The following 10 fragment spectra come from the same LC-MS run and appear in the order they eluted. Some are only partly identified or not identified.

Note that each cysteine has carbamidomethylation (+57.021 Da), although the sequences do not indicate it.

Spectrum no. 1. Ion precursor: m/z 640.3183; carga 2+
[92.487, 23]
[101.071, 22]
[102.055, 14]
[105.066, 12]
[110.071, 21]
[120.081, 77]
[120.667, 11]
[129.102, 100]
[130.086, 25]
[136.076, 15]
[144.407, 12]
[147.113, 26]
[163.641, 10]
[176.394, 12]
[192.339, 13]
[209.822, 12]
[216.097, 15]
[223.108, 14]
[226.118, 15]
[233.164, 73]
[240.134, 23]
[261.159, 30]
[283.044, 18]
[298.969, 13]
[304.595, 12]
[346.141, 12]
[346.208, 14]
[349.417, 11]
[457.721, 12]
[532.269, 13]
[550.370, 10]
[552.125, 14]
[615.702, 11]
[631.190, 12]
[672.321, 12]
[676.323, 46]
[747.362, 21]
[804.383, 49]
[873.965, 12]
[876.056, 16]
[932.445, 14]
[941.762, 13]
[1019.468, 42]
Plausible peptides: {"LFSQGAGSGEQAK": "very high"}
Peak annotations: 101.071 = immonium Q, 102.055 = immonium E, 120.081 = immonium F, 129.102 = y1-H2O, 130.086 = y1-NH3, 147.113 = y1, 216.097 = int. SQ, 233.164 = a2, 261.159 = b2, 346.208 = y3, 457.721 = y10-H2O²⁺, 532.269 = y5, 676.323 = y7, 747.362 = y8, 804.383 = y9, 932.445 = y10, 1019.468 = y11

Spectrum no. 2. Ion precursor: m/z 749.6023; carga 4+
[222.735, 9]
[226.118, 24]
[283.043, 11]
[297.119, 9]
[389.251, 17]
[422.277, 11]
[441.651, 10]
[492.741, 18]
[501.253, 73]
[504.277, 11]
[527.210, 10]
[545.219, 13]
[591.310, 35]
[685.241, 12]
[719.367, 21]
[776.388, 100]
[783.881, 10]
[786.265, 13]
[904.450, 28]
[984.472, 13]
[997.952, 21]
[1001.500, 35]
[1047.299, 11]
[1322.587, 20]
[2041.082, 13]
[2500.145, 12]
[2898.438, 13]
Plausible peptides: {"AADTGEKPPVKPQDNDDSEPQGQSDTIR": "high"}
Peak annotations: 226.118 = int. PQ, 389.251 = y3, 422.277 = int. KPPV, 492.741 = y9-NH3²⁺, 501.253 = y9²⁺, 504.277 = y4, 527.210 = b6-H2O, 545.219 = b6, 591.310 = y5, 685.241 = int. PQDNDD, 719.367 = y6, 776.388 = y7, 904.450 = y8, 984.472 = y9-NH3, 997.952 = b19²⁺, 1001.500 = y9

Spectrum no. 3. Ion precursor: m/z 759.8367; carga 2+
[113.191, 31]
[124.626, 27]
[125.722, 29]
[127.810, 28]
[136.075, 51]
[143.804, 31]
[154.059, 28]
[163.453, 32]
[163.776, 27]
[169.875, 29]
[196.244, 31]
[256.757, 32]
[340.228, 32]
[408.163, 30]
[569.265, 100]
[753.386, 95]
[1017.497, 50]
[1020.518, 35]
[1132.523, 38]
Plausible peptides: {"EEQDTYAIGSYSR": "high"}
Peak annotations: 136.075 = immonium Y, 569.265 = y5, 753.386 = y7, 1017.497 = y9, 1132.523 = y10

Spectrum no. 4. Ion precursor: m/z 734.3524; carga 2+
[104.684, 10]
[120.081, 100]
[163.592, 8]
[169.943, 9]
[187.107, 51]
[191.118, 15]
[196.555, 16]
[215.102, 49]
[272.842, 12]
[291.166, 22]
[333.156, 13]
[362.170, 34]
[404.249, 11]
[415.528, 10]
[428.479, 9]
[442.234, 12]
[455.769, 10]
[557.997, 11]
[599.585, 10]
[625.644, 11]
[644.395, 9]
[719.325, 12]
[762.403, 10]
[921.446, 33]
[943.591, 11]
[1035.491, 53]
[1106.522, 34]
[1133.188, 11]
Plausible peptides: {"DVFANGETTELSGK": "high"}
Peak annotations: 120.081 = immonium F, 187.107 = a2, 215.102 = b2, 291.166 = y3, 333.156 = int. FAN, 362.170 = b3, 404.249 = y4, 921.446 = y9, 1035.491 = y10, 1106.522 = y11

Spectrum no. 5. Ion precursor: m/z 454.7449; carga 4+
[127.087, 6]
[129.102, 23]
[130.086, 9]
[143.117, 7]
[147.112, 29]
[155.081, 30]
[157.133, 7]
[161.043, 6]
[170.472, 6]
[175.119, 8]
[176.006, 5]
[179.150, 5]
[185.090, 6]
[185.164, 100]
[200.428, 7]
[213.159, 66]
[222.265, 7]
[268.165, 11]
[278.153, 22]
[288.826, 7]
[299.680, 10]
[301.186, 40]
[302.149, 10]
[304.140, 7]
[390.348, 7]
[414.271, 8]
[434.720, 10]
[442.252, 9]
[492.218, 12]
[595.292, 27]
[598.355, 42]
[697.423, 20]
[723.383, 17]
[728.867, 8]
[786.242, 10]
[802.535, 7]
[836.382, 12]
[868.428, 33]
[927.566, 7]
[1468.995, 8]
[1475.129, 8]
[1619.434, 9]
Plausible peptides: {"VIFPGLPSHPQHEVMK": "high"}
Peak annotations: 127.087 = int. PG-CO, 129.102 = y1-H2O, 130.086 = y1-NH3, 147.112 = y1, 155.081 = int. PG, 185.090 = int. PS, 185.164 = a2, 213.159 = b2, 268.165 = int. PGL, 278.153 = y2, 302.149 = int. FPG, 434.720 = y7²⁺, 492.218 = int. PQHE, 595.292 = y10²⁺, 728.867 = y13²⁺, 868.428 = y7

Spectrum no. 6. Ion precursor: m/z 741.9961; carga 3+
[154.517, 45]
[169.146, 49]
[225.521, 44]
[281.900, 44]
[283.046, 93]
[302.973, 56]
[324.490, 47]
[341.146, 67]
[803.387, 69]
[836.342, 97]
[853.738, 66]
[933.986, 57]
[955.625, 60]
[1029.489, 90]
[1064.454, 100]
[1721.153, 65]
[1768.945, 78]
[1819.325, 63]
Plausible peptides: {"DPGPEPQDVEMPEEEAANAAK": "low"}
Peak annotations: 341.146 = int. PQD, 803.387 = y8, 836.342 = b8, 1029.489 = y10, 1064.454 = b10

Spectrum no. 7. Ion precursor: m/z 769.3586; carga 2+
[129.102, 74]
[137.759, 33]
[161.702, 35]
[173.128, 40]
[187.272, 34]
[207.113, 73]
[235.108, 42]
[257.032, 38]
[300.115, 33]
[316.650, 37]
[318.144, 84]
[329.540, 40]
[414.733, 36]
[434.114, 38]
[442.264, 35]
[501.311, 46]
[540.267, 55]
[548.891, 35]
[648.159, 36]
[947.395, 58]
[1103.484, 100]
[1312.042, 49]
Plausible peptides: {"SFTVGVEYDEYTK": "high"}
Peak annotations: 129.102 = y1-H2O, 207.113 = a2, 235.108 = b2, 318.144 = b3-H2O, 540.267 = y4, 947.395 = y7, 1103.484 = y9

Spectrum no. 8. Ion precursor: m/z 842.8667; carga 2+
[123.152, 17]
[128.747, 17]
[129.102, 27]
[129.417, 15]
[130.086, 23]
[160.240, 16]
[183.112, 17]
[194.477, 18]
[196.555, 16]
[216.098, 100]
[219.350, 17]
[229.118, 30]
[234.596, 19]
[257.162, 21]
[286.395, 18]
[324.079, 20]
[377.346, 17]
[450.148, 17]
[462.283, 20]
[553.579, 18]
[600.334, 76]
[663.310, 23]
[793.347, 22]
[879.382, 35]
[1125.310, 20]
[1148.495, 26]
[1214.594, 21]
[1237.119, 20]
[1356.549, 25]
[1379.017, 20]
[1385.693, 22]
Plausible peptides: {"SQLGSWM(ox)SESDWQK": "high"}
Peak annotations: 129.102 = y1-H2O, 130.086 = y1-NH3, 216.098 = b2, 257.162 = y2-H2O, 663.310 = y5, 879.382 = y7, 1148.495 = y9-CH4SO, 1356.549 = y11

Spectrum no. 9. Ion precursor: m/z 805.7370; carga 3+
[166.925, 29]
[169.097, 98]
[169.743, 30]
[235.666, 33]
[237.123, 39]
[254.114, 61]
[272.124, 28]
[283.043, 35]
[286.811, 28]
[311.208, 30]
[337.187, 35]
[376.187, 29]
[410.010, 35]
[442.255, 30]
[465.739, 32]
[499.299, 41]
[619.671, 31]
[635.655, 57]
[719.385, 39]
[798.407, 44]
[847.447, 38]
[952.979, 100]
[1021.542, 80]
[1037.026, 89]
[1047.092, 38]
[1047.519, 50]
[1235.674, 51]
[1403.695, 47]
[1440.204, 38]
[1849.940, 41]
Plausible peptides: {"SSPAPAPAGLYEQVAEQGEMVRK": "high"}
Peak annotations: 254.114 = b3-H2O, 272.124 = b3, 337.187 = int. PAPA, 719.385 = y6, 847.447 = y7, 952.979 = y17²⁺, 1037.026 = y19²⁺, 1047.519 = y9, 1403.695 = y12

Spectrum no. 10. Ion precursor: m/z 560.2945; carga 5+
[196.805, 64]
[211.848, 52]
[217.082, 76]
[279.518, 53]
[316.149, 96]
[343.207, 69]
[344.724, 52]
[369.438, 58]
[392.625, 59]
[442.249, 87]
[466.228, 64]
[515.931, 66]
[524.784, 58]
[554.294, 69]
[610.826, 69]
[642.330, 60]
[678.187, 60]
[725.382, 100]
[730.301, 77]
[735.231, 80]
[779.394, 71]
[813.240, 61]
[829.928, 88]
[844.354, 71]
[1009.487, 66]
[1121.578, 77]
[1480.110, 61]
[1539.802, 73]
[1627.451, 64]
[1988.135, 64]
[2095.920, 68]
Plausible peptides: {"AAVKPEEVSEVIMGHVLTAGHGQNPAR": "high"}
Peak annotations: 316.149 = int. EVS, 343.207 = y3, 515.931 = y15³⁺, 610.826 = y12²⁺, 642.330 = y6, 725.382 = b7, 779.394 = y7, 829.928 = y16²⁺, 1121.578 = y11

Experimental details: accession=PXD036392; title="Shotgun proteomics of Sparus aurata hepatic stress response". Biological source: Sparus aurata. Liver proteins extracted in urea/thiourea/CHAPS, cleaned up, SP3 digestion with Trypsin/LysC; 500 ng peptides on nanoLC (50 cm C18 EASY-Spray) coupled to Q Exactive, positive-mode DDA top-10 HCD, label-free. Sample details: material: liver; trial: overcrowding; time: 54 days. Digestion protease: trypsin. Instrument of acquisition: Q Exactive.